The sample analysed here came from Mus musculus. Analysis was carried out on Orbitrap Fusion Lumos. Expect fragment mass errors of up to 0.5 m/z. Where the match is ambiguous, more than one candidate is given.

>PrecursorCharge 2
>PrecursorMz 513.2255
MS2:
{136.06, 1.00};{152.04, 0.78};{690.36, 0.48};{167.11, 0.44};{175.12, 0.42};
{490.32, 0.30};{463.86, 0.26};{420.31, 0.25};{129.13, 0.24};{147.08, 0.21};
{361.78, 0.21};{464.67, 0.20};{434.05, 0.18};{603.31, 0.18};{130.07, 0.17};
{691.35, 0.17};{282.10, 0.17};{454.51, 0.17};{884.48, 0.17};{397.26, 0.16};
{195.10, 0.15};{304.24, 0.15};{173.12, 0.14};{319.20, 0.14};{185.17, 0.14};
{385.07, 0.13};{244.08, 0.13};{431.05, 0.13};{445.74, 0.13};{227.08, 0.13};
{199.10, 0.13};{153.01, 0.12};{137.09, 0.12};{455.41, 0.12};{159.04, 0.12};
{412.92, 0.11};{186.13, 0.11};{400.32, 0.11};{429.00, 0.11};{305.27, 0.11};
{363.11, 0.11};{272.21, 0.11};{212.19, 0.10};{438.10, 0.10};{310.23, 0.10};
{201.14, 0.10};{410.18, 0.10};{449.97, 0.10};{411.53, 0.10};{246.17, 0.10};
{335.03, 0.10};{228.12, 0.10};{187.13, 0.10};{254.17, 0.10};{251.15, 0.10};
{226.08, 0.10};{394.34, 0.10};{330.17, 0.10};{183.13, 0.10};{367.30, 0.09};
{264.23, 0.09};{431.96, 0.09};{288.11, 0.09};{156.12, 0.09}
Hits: {"AS[Phospho]PSIWER": "medium", "ASPS[Phospho]IWER": "very low"}
The fragments leave the site open.
Organism: Mus musculus
Observed mass: 1024.436 Da
Peak annotations (first sequence):
  159.04 imm(W)
  175.12 y1
  304.24 y2
  394.34 y6++
  490.32 y3
  603.31 y4
  690.36 y5
  691.35 y5 iso1